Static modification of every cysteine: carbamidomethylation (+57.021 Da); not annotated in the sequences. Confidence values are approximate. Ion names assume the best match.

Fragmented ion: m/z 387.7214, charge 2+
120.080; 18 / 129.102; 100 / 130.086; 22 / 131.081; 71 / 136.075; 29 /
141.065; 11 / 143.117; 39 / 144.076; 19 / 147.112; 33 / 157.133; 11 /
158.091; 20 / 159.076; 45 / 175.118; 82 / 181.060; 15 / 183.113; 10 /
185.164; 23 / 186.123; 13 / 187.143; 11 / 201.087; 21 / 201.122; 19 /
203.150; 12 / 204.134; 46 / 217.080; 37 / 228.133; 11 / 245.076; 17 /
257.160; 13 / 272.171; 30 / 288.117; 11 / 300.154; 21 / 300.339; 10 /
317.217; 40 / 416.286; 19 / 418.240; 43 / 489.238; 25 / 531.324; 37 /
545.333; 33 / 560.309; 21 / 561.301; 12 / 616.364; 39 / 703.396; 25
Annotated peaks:
129.102 y1-H2O
130.086 y1-NH3
131.081 a2
141.065 b2-H2O
147.112 y1
159.076 b2
186.123 y2-H2O
204.134 y2
288.117 int SAE
300.154 int AEV
317.217 y3
416.286 y4
545.333 y5
616.364 y6
703.396 y7
ID: ASAEVLGK
Estimated confidence: high, 99%
Elemental formula: C33H59N9O12
Observed mass: 773.428 Da

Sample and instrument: Sampled organism(s): Arabidopsis thaliana. Conditions of this sample: material: anthers; time: flower stage 12-15; extract: immunoprecipitate. Protease used: trypsin. Fragmentation by HCD; spectra measured on LTQ.